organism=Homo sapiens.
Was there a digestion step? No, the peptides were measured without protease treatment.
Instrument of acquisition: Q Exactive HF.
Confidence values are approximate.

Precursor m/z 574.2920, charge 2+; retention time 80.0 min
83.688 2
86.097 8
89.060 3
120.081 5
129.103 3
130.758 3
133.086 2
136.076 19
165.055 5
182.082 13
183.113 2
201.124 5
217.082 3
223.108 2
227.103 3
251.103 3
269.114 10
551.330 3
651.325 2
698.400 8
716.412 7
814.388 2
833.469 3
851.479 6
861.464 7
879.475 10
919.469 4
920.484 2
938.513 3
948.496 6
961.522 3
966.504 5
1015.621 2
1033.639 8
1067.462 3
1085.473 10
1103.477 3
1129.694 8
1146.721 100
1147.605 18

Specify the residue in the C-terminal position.
Y, that is, tyrosine.

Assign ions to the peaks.
y1+ at 182.082, y2+ at 269.114, y7+ at 919.469, b6+ at 716.412, b7+ at 879.475, b8+ at 966.504, y2-H2O+ at 251.103, b5-H2O+ at 551.330, b6-H2O+ at 698.400, b7-H2O+ at 861.464, b8-H2O+ at 948.496, a2+ at 201.124, a7+ at 851.479, a8+ at 938.513, immonium L/I at 86.097, immonium F at 120.081, immonium Y at 136.076

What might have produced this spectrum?
1. EVIRAFYSY | 99%

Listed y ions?
y1, y2 and y7.